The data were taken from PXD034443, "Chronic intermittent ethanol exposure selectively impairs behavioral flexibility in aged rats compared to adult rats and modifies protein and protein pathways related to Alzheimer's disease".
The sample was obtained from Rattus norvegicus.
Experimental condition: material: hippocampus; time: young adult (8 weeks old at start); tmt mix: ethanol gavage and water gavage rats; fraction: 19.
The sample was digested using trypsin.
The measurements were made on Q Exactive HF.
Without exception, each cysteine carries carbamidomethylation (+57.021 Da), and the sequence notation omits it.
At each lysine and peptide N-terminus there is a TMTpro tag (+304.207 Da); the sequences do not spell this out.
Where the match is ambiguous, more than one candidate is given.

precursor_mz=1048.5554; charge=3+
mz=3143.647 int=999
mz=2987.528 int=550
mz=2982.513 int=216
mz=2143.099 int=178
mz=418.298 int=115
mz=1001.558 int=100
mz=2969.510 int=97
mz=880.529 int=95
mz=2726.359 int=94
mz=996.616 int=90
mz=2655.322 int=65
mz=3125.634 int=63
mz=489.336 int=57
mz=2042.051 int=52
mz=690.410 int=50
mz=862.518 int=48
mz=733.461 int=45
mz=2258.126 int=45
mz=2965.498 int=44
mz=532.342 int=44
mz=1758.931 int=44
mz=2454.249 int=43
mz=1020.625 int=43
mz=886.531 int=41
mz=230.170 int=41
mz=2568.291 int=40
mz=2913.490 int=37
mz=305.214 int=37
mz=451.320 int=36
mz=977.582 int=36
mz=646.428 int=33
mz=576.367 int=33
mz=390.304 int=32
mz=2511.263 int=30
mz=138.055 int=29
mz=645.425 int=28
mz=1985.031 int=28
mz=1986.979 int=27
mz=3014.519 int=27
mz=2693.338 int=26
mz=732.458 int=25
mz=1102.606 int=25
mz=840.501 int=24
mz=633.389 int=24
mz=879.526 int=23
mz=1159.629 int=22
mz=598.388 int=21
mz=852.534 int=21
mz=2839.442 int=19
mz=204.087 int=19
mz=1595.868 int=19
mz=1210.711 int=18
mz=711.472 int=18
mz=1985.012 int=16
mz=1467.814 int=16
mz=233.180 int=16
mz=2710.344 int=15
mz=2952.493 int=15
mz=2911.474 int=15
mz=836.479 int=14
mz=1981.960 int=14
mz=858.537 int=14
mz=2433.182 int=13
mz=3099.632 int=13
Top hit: LASGGPVDTGPEYQQEVDRELFK (99%)
Modifications: only the fixed ones
Theoretical neutral mass: 3142.6432 Da
Precursor mass error: +0.4 ppm
Matched intensity: 58%
Protein: ATP synthase peripheral stalk subunit F6, mitochondrial (Atp5pf, P21571)
Residues: 55-77
Protein's organism: Rattus norvegicus
Measured neutral mass: 3142.644 Da
Annotation: 305.214 (cleaved tag) | 390.304 (a1) | 418.298 (b1) | 451.320 (y1) | 489.336 (b2) | 576.367 (b3) | 598.388 (y2) | 633.389 (b4) | 690.410 (b5) | 711.472 (y3) | 858.537 (a7) | 886.531 (b7) | 996.616 (y5) | 1001.558 (b8) | 1102.606 (b9) | 1159.629 (b10) | 1210.711 (y7) | 1467.814 (y9) | 1595.868 (y10) | 1758.931 (y11) | 1985.031 (y13) | 2042.051 (y14) | 2143.099 (y15) | 2258.126 (y16) | 2433.182 (b20) | 2454.249 (y18) | 2511.263 (y19) | 2568.291 (y20) | 2655.322 (y21) | 2693.338 (b22) | 2726.359 (y22) | 3143.647 (p)